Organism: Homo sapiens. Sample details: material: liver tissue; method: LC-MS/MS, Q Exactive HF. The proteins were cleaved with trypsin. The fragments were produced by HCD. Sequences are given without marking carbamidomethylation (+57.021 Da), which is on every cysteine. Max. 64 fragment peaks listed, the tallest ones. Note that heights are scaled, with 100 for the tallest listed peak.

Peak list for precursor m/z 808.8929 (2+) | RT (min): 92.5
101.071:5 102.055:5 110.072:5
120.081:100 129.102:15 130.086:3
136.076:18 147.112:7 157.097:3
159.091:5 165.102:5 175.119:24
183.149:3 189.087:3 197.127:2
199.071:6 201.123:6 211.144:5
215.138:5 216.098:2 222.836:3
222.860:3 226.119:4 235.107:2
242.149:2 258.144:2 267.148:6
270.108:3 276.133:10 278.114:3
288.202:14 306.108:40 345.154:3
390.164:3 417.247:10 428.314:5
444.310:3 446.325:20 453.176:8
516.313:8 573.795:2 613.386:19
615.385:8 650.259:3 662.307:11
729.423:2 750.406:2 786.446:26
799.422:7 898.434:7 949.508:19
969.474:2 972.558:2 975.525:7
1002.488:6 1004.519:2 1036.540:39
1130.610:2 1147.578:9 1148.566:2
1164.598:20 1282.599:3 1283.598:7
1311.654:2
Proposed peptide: (carb)-DFFQSYGNVVELR (very strong, 99%)
PTMs: carbamylation on the N-terminus
Calculated monoisotopic mass: 1615.7631 Da
Matched intensity: 64%
From protein: Ras GTPase-activating protein-binding protein 1 (G3BP1, Q13283)
Residues: 358-370
Taxon: Homo sapiens
Observed mass: 1615.771 Da
Stretches of unproven order: D1-F2
Peak annotations:
Q immonium: 101.071
E immonium: 102.055
F immonium: 120.081
Y immonium: 136.076
y1: 175.119
int QS: 216.098
int FQ: 276.133
a2: 278.114
y2: 288.202
b2: 306.108
y3: 417.247
b3: 453.176
y4: 516.313
y10-18(2+): 573.795
y5: 615.385
b5-18: 650.259
y6: 729.423
y7: 786.446
y8: 949.508
y9: 1036.540
y10-17: 1147.578
y10: 1164.598